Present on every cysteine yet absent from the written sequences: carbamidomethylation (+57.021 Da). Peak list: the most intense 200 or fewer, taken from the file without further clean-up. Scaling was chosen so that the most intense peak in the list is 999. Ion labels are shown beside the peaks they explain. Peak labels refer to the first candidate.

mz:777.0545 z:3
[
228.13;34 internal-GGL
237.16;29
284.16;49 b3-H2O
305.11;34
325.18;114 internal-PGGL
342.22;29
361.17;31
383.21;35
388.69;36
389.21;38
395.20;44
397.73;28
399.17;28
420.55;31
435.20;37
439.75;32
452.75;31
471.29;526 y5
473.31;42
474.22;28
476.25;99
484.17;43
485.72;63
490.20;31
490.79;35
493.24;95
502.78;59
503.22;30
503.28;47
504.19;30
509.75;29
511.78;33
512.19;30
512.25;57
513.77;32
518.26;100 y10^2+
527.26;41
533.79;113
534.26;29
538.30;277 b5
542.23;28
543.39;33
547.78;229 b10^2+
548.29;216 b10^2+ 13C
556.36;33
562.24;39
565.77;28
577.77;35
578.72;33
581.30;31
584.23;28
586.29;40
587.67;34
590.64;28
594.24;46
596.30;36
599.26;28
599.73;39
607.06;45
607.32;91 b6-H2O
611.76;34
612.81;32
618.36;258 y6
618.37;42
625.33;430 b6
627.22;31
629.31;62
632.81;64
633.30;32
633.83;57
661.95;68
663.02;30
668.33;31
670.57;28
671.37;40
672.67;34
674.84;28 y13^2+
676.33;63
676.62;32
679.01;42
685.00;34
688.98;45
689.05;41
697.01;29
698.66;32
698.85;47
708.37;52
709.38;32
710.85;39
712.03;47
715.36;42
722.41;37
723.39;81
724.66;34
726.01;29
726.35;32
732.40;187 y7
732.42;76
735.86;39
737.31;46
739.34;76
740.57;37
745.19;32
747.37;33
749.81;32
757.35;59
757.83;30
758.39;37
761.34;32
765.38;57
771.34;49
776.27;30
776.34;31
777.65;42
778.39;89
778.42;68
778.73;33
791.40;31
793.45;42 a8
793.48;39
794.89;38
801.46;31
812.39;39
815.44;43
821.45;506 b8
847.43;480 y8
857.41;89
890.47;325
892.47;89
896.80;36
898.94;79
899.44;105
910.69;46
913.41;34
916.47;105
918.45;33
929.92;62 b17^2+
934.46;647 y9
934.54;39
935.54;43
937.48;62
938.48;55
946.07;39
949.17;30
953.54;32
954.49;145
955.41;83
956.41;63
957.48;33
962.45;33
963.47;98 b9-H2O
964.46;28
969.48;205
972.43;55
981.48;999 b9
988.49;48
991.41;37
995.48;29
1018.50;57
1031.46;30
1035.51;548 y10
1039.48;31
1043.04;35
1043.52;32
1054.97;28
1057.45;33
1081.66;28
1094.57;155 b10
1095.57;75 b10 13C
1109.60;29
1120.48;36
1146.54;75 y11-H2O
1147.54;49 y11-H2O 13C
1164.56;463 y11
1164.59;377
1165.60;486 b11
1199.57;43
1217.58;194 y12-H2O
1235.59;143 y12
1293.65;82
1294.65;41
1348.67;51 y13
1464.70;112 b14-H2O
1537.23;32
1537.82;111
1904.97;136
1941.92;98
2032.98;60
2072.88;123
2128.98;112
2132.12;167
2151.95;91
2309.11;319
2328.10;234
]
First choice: LSTHVSPVCLAETSDNFPGGLK (99%)
Elemental formula: C101H161N27O34S | Calculated mass: 2328.1420 Da | Explained intensity: 46% | Bond coverage: 12 of 21 | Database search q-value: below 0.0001 | Neutral mass: 2328.142 Da

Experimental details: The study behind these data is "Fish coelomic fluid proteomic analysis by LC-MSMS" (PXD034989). The protease here was trypsin. Data were collected on timsTOF Pro.